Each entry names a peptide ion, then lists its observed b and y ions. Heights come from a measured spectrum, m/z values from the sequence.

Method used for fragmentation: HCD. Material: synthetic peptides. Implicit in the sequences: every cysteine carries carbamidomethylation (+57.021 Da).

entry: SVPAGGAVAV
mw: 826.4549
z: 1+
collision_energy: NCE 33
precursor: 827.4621
Mz: [118.086, 187.108, 189.123, 284.160, 288.192, 355.198, 412.219, 469.241, 473.272, 540.278, 544.309, 639.346, 641.362, 710.383]
I: [1, 8, 9, 8, 4, 4, 3, 5, 5, 41, 2, 10, 100, 4]
ion: ["y_1", "b_2", "y_2", "b_3", "y_3", "b_4", "b_5", "b_6", "y_6", "b_7", "y_7", "b_8", "y_8", "b_9"]

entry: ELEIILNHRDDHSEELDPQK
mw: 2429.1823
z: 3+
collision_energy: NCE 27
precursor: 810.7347
Mz: [147.113, 372.177, 372.224, 485.261, 674.846, 916.930, 973.472, 1029.990, 1082.511, 1094.535, 1142.546]
I: [19, 24, 80, 18, 10, 34, 33, 100, 14, 17, 17]
ion: ["y_1", "b_3", "y_3", "b_4", "b_11 2+", "y_15 2+", "y_16 2+", "b_17 2+", "y_9", "y_18 2+", "b_19 2+"]

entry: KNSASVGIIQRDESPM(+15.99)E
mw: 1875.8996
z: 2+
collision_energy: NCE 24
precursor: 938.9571
Mz: [243.145, 392.149, 401.214, 479.181, 587.315, 757.420, 865.431, 870.504, 874.910, 1007.410, 1120.494, 1269.691, 1290.599, 1485.766]
I: [18, 100, 15, 36, 42, 25, 65, 21, 41, 21, 38, 31, 39, 17]
ion: ["b_2", "y_3", "b_4", "y_4", "b_6", "b_8", "b_16 2+", "b_9", "y_16 2+", "y_8", "y_9", "b_12", "y_11", "b_14"]

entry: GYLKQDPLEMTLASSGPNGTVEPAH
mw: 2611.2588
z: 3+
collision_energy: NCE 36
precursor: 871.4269
Mz: [156.077, 221.092, 227.114, 324.167, 327.166, 334.176, 401.708, 453.209, 522.772, 552.278, 638.816, 705.357, 710.347, 915.493, 921.442, 978.464, 1044.536, 1152.528, 1175.577, 1223.565]
I: [100, 18, 11, 88, 12, 10, 14, 15, 18, 10, 8, 35, 20, 33, 14, 16, 33, 12, 8, 12]
ion: ["y_1", "b_2", "y_2", "y_3", "y_6 2+", "b_3", "b_7 2+", "y_4", "b_9 2+", "y_5", "b_11 2+", "b_6", "y_7", "b_8", "y_9", "y_10", "b_9", "y_12", "b_10", "y_13"]

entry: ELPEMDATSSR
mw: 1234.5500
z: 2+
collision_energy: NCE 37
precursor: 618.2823
Mz: [175.119, 243.134, 262.151, 340.187, 349.183, 450.231, 497.219, 521.268, 636.295, 767.335, 896.378, 993.431]
I: [8, 6, 4, 1, 8, 15, 30, 62, 48, 100, 69, 61]
ion: ["y_1", "b_2", "y_2", "b_3", "y_3", "y_4", "y_9 2+", "y_5", "y_6", "y_7", "y_8", "y_9"]

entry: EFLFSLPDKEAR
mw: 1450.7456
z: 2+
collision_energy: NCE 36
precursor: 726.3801
Mz: [175.119, 246.156, 277.118, 358.190, 375.199, 390.202, 414.732, 458.248, 503.294, 531.783, 537.271, 588.325, 618.321, 624.303, 715.373, 828.457, 915.489, 1062.558, 1175.642]
I: [15, 14, 62, 13, 4, 13, 4, 4, 48, 7, 1, 5, 7, 1, 100, 22, 68, 52, 12]
ion: ["y_1", "y_2", "b_2", "y_6 2+", "y_3", "b_3", "y_7 2+", "y_8 2+", "y_4", "y_9 2+", "b_4", "y_10 2+", "y_5", "b_5", "y_6", "y_7", "y_8", "y_9", "y_10"]

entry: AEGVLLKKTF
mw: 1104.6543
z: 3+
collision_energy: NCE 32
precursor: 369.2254
Mz: [166.086, 201.087, 258.108, 267.134, 318.708, 357.177, 375.250, 395.229, 424.784, 453.295, 517.816, 523.324, 636.408, 749.492]
I: [58, 34, 9, 30, 10, 2, 54, 89, 8, 26, 4, 100, 61, 34]
ion: ["y_1", "b_2", "b_3", "y_2", "y_5 2+", "b_4", "y_6 2+", "y_3", "y_7 2+", "y_8 2+", "y_9 2+", "y_4", "y_5", "y_6"]

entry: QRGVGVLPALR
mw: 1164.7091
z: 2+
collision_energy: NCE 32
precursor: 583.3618
Mz: [175.119, 285.167, 288.203, 299.177, 355.719, 404.245, 439.764, 456.293, 519.333, 569.377, 597.347, 668.445, 710.431, 725.467, 878.521, 881.557, 991.605]
I: [100, 21, 4, 17, 3, 11, 3, 29, 5, 22, 17, 4, 47, 40, 27, 73, 34]
ion: ["y_1", "b_2", "y_2", "b_6 2+", "b_7 2+", "b_8 2+", "b_9 2+", "y_4", "y_10 2+", "y_5", "b_6", "y_6", "b_7", "y_7", "b_9", "y_9", "b_10"]

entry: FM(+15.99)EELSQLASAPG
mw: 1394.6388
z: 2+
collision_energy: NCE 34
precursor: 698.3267
Mz: [173.092, 244.129, 295.111, 402.198, 424.154, 553.196, 666.280, 753.312, 881.371, 994.455, 1065.492]
I: [100, 5, 5, 1, 4, 8, 8, 3, 9, 2, 1]
ion: ["y_2", "y_3", "b_2", "y_5", "b_3", "b_4", "b_5", "b_6", "b_7", "b_8", "b_9"]

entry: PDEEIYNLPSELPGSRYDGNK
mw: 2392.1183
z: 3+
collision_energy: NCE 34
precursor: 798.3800
Mz: [147.113, 213.087, 261.156, 318.177, 342.130, 433.204, 448.715, 471.172, 497.241, 553.783, 584.256, 596.267, 618.304, 661.820, 710.347, 747.320, 752.369, 766.889, 823.910, 839.401, 861.362, 896.422, 905.442, 961.984, 974.447, 993.475, 1106.559, 1148.540, 1235.601, 1287.574, 1322.634, 1419.686, 1532.770, 1646.813]
I: [7, 36, 2, 11, 34, 2, 1, 62, 14, 4, 23, 1, 1, 2, 31, 10, 2, 8, 2, 1, 11, 9, 5, 1, 10, 100, 15, 1, 6, 1, 11, 44, 2, 2]
ion: ["y_1", "b_2", "y_2", "y_3", "b_3", "y_4", "y_8 2+", "b_4", "y_9 2+", "y_10 2+", "b_5", "y_5", "y_11 2+", "y_12 2+", "y_13 2+", "b_6", "y_6", "y_14 2+", "y_15 2+", "y_7", "b_7", "y_8", "y_16 2+", "y_17 2+", "b_8", "y_9", "y_10", "y_20 2+", "y_11", "b_11", "y_12", "y_13", "y_14", "y_15"]

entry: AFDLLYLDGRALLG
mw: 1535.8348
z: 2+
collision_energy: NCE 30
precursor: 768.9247
Mz: [189.123, 219.113, 334.140, 447.224, 489.274, 529.346, 560.308, 586.367, 701.394, 723.371, 814.478, 977.541, 1090.625, 1203.710, 1235.642, 1318.737, 1348.726]
I: [8, 13, 100, 39, 4, 3, 17, 39, 71, 6, 72, 94, 32, 4, 4, 7, 6]
ion: ["y_2", "b_2", "b_3", "b_4", "y_9 2+", "y_5", "b_5", "y_6", "y_7", "b_6", "y_8", "y_9", "y_10", "y_11", "b_11", "y_12", "b_12"]

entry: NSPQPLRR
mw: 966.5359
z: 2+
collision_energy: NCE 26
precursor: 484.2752
Mz: [175.119, 202.082, 299.135, 383.738, 427.194, 427.254, 541.357, 669.415, 766.468, 793.432]
I: [41, 17, 3, 100, 3, 22, 22, 2, 17, 29]
ion: ["y_1", "b_2", "b_3", "y_6 2+", "b_4", "y_7 2+", "y_4", "y_5", "y_6", "b_7"]